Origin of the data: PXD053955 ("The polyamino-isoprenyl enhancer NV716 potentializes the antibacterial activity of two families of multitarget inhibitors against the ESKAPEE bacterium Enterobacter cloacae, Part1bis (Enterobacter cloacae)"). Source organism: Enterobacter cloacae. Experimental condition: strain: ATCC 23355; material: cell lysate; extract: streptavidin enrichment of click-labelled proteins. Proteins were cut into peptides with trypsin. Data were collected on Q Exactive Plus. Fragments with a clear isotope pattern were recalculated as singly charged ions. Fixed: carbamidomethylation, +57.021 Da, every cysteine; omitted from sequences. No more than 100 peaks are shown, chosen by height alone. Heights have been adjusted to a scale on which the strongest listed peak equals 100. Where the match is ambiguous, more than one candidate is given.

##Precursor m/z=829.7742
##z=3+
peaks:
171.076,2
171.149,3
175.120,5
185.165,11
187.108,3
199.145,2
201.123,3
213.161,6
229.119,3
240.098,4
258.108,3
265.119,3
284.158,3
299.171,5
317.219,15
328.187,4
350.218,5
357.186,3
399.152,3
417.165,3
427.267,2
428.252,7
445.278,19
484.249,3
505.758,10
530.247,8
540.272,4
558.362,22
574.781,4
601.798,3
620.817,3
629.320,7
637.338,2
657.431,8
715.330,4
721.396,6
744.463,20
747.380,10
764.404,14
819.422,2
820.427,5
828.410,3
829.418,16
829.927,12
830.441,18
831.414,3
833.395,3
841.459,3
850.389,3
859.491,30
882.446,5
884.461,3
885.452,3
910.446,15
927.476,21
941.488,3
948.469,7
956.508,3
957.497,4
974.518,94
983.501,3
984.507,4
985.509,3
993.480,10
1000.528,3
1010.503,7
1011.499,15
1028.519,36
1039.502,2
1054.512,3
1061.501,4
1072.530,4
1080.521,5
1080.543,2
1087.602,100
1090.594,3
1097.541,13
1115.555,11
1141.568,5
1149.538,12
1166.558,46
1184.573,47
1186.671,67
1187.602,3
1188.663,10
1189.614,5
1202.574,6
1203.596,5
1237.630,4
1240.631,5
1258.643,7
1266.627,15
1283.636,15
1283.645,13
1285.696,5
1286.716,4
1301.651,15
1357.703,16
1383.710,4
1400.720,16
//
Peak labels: int VV-28 171.15 | a2 185.17 | int SV 187.11 | int VV 199.15 | int ID-28 201.12 | b2 213.16 | int ID 229.12 | int YT 265.12 | int IQG 299.17 | y3 317.22 | int VID 328.19 | b3 350.22 | int DDSV 417.17 | y4-18 427.27 | y4-17 428.25 | y4 445.28 | b9-18(2+) 505.76 | y5 558.36 | b11(2+) 601.80 | y6 657.43 | y14-18(2+) 721.40 | y7 744.46 | b7-17 747.38 | b7 764.40 | y8 859.49 | b8-17 910.45 | b8 927.48 | y9-18 956.51 | y9-17 957.50 | y9 974.52 | a9 1000.53 | b9-18 1010.50 | b9-17 1011.50 | b9 1028.52 | y10 1087.60 | b10-18 1097.54 | b10 1115.56 | b11-18 1184.57 | y11 1186.67 | b11 1202.57 | b12-18 1283.64 | b12 1301.65 | b13 1400.72
Plausible peptides:
  IVHGGEK(carb)YTSSVVIDDSVIQGIK: highly likely
Theoretical neutral mass: 2486.3017 Da
Precursor mass error: -0.4 ppm
From protein: Acetate kinase (ackA, A0ABD0BSG2)